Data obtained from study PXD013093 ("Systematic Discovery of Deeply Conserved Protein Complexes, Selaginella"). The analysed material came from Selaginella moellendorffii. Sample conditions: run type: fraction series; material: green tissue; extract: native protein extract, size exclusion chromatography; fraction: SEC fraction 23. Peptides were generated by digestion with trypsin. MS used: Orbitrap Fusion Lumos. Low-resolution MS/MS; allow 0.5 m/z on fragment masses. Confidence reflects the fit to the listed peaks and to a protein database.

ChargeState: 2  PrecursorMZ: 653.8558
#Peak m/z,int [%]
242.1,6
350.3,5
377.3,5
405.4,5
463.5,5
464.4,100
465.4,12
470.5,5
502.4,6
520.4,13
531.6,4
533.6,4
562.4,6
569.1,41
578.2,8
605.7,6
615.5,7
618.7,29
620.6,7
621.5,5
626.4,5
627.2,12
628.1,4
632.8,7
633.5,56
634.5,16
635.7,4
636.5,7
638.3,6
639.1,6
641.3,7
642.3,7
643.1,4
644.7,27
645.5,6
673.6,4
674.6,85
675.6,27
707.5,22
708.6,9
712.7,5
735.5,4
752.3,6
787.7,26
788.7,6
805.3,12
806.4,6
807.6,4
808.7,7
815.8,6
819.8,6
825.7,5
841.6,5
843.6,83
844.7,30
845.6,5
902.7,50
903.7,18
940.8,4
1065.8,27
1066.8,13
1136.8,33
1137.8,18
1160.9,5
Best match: AVAYDLPIPGYK (99%)
Mods: none | Formula: C63H95N13O17 | Calculated monoisotopic mass: 1305.6969 Da | Error: +0.1 ppm | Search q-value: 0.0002 | Species: Selaginella moellendorffii | Residues whose order the peaks leave open: P7-I8, G10-Y11
Peak assignments:
464.4 → y4
674.6 → y6
787.7 → y7
902.7 → y8
1065.8 → y9
533.6 → y9^2
1136.8 → y10
569.1 → y10^2
618.7 → y11^2
405.4 → b4
520.4 → b5
633.5 → b6
843.6 → b8
940.8 → b9
1160.9 → b11
350.3 → y3-NH3
502.4 → b5-H2O
615.5 → b6-H2O
825.7 → b8-H2O
465.4 → y4 isotope
634.5 → b6 isotope
675.6 → y6 isotope
788.7 → y7 isotope
844.7 → b8 isotope
903.7 → y8 isotope
1066.8 → y9 isotope
1137.8 → y10 isotope